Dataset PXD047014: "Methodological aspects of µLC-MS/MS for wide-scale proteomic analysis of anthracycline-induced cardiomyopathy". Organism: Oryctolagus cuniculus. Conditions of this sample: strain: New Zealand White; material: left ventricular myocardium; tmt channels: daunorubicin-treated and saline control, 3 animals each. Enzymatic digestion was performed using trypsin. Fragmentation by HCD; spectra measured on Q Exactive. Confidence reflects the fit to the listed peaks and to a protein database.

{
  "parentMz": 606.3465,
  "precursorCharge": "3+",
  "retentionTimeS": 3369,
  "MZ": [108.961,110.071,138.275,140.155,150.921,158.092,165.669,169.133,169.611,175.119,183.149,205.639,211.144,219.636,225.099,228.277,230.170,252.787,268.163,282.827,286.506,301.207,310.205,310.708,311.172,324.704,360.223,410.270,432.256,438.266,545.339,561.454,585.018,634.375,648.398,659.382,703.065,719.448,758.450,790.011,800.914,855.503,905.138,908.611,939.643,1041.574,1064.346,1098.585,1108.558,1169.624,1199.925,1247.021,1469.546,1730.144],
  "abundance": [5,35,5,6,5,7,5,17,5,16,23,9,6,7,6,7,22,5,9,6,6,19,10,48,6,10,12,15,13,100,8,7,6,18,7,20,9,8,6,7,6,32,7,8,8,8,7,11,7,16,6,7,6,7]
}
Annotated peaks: 175.119: y_1, 432.256: y_4, 545.339: y_5, 659.382: y_6, 758.450: y_7, 855.503: y_8, 1041.574: y_10, 1098.585: y_11, 1169.624: y_12, 301.207: b_1, 438.266: b_2, 219.636: b_2(2+), 268.163: b_3(2+), 648.398: b_4, 324.704: b_4(2+), 360.223: b_5(2+), 158.092: y_1-NH3, 410.270: a_2, 183.149: PL-CO internal, 211.144: PL internal, 311.172: PVN internal, 110.071: H immonium, 230.170: cleaved tag
Best hit: [TMT6plex]-AHPLAGGEPVNLGSLR (confident)
Elemental formula: C77[13C]4H134N23[15N]O23
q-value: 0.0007
From protein: Glutathione peroxidase 1 (GPX1, P11909)
Protein's organism: Oryctolagus cuniculus
Order not fixed by the main ion series: G7-E8, G13-L15